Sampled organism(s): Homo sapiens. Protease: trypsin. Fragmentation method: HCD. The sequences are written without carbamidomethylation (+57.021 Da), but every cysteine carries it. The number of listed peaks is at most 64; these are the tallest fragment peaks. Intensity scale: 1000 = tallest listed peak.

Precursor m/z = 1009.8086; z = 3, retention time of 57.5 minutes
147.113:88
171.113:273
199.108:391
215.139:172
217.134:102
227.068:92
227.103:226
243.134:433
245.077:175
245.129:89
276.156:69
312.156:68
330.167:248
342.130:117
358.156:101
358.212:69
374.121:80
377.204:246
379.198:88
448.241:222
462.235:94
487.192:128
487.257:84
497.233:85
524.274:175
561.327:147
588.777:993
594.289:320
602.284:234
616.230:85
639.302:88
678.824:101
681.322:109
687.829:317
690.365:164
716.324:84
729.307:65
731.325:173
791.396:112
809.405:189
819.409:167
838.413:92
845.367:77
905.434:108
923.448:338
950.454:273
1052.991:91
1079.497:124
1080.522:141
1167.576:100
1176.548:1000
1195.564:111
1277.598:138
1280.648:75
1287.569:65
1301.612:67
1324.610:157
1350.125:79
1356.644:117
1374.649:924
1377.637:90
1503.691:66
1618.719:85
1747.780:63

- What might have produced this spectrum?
  1. LESPPPSTNPFLEDEPTPEMEELATEK (99%)

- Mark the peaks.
  147.113 is y1, 171.113 is int(PT-28), 199.108 is int(PT), 215.139 is a2, 217.134 is int(PF-28), 227.068 is int(ED-18), 227.103 is int(EP), 243.134 is b2, 245.077 is int(ED), 245.129 is int(PF), 276.156 is y2, 312.156 is b3-18, 330.167 is b3, 342.130 is int(DEP), 358.212 is int(PFL), 374.121 is int(EDE), 377.204 is y3, 379.198 is int(SPPP), 448.241 is y4, 487.257 is int(PFLE), 497.233 is int(PPSTN), 524.274 is b5, 561.327 is y5, 588.777 is y10^2, 594.289 is int(PPPSTN), 602.284 is int(PFLED), 616.230 is int(PEMEE), 639.302 is y11^2, 678.824 is y12-18^2, 687.829 is y12^2, 690.365 is y6, 731.325 is int(PFLEDE), 791.396 is b8-18, 809.405 is b8, 819.409 is y7, 905.434 is b9-18, 923.448 is b9, 950.454 is y8, 1052.991 is y18^2, 1079.497 is y9, 1167.576 is b11, 1176.548 is y10, 1277.598 is y11, 1280.648 is b12, 1356.644 is y12-18, 1374.649 is y12, 1503.691 is y13, 1618.719 is y14